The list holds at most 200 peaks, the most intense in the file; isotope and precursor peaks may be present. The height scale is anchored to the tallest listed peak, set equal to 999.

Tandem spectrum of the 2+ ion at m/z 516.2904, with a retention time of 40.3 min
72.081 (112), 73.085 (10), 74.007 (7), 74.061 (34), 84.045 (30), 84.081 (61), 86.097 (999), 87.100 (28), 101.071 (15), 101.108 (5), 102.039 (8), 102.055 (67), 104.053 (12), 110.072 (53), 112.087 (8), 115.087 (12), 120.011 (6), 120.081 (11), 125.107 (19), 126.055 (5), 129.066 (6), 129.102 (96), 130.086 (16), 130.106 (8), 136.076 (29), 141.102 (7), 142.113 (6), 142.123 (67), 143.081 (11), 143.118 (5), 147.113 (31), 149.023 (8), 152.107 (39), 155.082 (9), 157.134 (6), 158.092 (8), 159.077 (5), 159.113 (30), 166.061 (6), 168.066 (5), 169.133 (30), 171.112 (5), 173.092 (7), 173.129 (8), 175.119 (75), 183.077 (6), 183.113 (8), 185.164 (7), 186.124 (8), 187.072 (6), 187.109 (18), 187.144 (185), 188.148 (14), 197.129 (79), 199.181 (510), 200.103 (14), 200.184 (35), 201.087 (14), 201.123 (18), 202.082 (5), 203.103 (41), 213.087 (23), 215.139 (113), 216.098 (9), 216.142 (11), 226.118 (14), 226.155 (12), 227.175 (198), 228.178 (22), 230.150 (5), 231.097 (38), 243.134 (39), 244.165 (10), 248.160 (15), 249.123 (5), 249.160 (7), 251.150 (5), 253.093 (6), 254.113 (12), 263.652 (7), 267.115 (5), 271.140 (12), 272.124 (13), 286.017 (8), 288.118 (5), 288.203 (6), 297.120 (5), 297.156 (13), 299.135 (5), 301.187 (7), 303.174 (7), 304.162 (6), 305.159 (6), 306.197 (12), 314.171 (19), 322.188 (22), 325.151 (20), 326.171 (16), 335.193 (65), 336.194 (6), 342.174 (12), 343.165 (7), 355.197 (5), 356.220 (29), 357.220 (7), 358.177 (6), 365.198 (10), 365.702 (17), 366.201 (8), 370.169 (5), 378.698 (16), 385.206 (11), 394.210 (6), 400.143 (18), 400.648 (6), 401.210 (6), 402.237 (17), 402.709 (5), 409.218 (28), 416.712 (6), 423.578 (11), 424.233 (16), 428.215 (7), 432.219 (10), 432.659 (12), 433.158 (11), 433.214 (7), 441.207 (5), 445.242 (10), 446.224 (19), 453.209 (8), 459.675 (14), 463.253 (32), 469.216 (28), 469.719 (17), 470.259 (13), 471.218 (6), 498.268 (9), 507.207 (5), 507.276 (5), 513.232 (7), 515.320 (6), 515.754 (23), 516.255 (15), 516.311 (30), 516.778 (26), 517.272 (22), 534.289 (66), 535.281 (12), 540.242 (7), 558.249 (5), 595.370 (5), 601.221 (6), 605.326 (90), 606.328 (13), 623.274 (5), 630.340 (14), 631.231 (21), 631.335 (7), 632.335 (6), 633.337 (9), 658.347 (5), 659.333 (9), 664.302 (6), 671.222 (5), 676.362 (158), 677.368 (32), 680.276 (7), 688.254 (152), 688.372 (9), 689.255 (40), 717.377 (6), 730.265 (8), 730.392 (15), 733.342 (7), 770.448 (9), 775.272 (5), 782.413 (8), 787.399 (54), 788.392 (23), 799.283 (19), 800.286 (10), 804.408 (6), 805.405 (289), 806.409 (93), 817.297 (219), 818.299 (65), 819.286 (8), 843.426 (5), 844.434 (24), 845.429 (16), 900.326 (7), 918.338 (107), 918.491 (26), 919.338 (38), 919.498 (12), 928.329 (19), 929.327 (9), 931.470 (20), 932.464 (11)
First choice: LLEAAAQSTK (very high)
Mods: none
Elemental formula: C44H78N12O16
Monoisotopic mass: 1030.5659 Da
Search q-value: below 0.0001
Organism: Homo sapiens
Measured neutral mass: 1030.566 Da
Identified fragments: 147.11 is y1, 248.16 is y2, 335.19 is y3, 463.25 is y4, 534.29 is y5, 605.33 is y6, 676.36 is y7, 805.41 is y8, 918.49 is y9, 227.18 is b2, 356.22 is b3, 129.10 is y1-H2O, 130.09 is y1-NH3, 230.15 is y2-H2O, 445.24 is y4-H2O, 446.22 is y4-NH3, 658.35 is y7-H2O, 659.33 is y7-NH3, 787.40 is y8-H2O, 199.18 is a2, 115.09 is internal AA-CO, 143.08 is internal AA, 173.09 is internal EA-CO, 183.08 is internal EA-H2O, 200.10 is internal AQ, 201.09 is internal EA, 215.14 is internal LE-CO, 216.10 is internal QS, 243.13 is internal LE, 254.11 is internal EAA-H2O, 271.14 is internal AAQ, 272.12 is internal EAA, 314.17 is internal LEA, 385.21 is internal LEAA, 74.06 is Imm-T, 84.05 is Imm-E-H2O, 84.08 is Imm-K-NH3, 86.10 is Imm-L/I, 101.07 is Imm-Q, 101.11 is Imm-K, 102.06 is Imm-E, 87.10 is Imm-L/I+i, 130.11 is y1-H2O+i, 200.18 is a2+i, 216.14 is internal LE-CO+i, 228.18 is b2+i, 336.19 is y3+i, 357.22 is b3+i, 606.33 is y6+i, 677.37 is y7+i, 806.41 is y8+i, 919.50 is y9+i

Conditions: Species in the dataset: Homo sapiens and Mus musculus. The enzyme used for digestion was trypsin. The mass spectrometer was Q Exactive.